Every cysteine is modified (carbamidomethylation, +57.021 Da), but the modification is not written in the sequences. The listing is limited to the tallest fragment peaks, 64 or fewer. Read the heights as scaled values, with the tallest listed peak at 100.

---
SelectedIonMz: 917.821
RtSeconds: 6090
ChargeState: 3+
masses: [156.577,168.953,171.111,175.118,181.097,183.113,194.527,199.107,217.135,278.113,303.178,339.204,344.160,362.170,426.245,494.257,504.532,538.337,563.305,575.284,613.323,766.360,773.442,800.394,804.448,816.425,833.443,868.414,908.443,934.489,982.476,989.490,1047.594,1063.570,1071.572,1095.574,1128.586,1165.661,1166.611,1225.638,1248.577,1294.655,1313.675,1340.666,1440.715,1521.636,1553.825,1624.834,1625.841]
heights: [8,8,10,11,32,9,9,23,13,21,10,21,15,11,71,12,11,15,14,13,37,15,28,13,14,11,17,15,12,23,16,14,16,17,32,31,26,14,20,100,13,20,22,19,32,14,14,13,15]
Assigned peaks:
y1 +R 175.118
y4 +PGP 426.245
y5 +H 563.305
y7 +PL 773.442
y10 +PSN 1071.572
y11 +G 1128.586
y12 +P 1225.638
y12++ 613.323
y14 +TN 1440.715
y15 +L 1553.825
y16 +A 1624.834
y22++ 1095.574
b2-H2O 183.113
internal VA 171.111
internal PT-H2O 181.097
internal PT 199.107
internal PLQ 339.204
internal PTY-H2O 344.160
internal PTY 362.170
y16 iso1 1625.841
Proposed sequence: LSPTYPLQAGVALTNPGPSNPLHPGPR - fairly high, 90%
Modified residues: none
Backbone bonds with an ion: 11 of 26
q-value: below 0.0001
Neutral mass: 2750.441 Da

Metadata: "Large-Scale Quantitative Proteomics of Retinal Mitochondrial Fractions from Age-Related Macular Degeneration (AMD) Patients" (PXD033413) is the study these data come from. Sampled organism(s): Homo sapiens. Experimental condition: material: retinal pigment epithelium, organelle-enriched fraction; clinical group: early AMD (Minnesota Grading System stage 2). The protease here was trypsin. The measurements were made on Orbitrap Fusion Lumos.